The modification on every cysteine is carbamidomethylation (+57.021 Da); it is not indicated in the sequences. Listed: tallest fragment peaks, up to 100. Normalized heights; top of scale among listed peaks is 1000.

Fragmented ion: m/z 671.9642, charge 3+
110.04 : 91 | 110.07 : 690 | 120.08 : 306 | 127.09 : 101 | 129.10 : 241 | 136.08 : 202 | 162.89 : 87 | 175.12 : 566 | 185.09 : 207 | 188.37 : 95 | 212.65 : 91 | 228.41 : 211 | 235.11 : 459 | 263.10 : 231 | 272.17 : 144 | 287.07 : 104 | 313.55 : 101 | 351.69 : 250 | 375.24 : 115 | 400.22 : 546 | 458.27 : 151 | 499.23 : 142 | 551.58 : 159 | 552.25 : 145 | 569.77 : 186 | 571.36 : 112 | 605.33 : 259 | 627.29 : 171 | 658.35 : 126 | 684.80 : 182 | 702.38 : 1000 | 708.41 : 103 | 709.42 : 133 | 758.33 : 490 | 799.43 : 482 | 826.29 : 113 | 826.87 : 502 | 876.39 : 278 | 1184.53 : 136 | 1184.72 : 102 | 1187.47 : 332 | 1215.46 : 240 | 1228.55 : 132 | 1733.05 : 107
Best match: DFVHFDDTSEPPTETVR and a sodium ion in place of a proton (+21.982 Da), position not fixed by the fragments (90%)
Source protein: Alpha-2-macroglobulin (A2M, Q7SIH1)
Species: Bos taurus
Measured neutral mass: 2012.871 Da
Peak assignments: 110.07 (Imm-H), 120.08 (Imm-F), 175.12 (y1), 235.11 (a2), 263.10 (b2), 351.69 (y6^2), 375.24 (y3), 400.22 (y7^2), 499.23 (b4), 551.58 (y14^3), 569.77 (y10^2), 605.33 (y5), 627.29 (y11^2), 684.80 (y12^2), 702.38 (y6), 758.33 (y13^2), 799.43 (y7), 826.87 (y14^2), 876.39 (y15^2), 1187.47 (a10), 1215.46 (b10)

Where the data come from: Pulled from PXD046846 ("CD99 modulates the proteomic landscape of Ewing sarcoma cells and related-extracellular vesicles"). This one is from Homo sapiens. The study asks how silencing of the surface molecule CD99 changes the proteome of Ewing sarcoma cells and their extracellular vesicles. Stable CD99-silenced (shRNA) and scrambled-control TC-71 cells were compared by label-free proteomics. This deposit holds the vesicle runs: two variants, each with two biological replicates injected twice. Recorded for this sample: strain: TC-71; material: extracellular vesicles from cell culture medium; health: Ewing sarcoma; medium: IMDM with 10% vesicle-depleted fetal bovine serum; time: 24 h conditioning; extract: RIPA lysate, tryptic digest. Proteolysis was carried out with trypsin. Instrument for these spectra: Q Exactive.